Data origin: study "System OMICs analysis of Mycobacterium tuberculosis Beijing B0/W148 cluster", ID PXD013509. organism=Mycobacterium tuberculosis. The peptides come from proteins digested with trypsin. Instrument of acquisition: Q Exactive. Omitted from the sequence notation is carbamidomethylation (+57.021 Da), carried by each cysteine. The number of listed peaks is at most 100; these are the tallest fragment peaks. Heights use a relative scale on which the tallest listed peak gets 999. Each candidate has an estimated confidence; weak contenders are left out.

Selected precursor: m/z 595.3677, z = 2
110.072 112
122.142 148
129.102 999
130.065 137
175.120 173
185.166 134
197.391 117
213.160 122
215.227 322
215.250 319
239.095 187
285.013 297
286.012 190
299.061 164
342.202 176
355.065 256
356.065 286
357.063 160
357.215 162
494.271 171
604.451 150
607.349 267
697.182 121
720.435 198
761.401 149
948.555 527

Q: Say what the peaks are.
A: [(175.120, "y1 +R"), (494.271, "y4 +VYG"), (607.349, "y5 +I"), (720.435, "y6 +L"), (948.555, "y8 +DL"), (357.215, "b3 +IKD"), (342.202, "internal-DLL")]

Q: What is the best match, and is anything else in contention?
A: IKDLLIVYGR, high, 98%